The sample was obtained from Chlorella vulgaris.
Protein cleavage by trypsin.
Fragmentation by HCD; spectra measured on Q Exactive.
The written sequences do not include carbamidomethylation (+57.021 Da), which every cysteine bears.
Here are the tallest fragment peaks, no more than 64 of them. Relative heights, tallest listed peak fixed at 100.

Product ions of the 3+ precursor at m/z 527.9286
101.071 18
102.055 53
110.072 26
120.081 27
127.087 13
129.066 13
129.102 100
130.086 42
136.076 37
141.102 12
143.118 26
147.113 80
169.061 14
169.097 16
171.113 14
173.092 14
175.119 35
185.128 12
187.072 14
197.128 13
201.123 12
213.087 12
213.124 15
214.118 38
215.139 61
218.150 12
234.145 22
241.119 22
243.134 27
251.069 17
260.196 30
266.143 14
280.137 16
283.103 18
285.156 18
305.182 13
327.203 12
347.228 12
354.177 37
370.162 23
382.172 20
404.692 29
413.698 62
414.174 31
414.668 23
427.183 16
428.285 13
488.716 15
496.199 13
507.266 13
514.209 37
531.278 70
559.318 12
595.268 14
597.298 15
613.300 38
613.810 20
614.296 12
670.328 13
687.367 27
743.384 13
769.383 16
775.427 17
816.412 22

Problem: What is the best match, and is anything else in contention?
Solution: LENPDTHEAIDLSK
Confidence: firm, 99%

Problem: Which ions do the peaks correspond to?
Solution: imm E (102.06); imm H (110.07); y1-H2O (129.10); y1-NH3 (130.09); y1 (147.11); a2 (215.14); y2 (234.15); b2 (243.13); y3 (347.23); y9++ (507.27); y11++ (613.30); y12++ (670.33)

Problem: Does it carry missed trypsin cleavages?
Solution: Missed cleavages: none.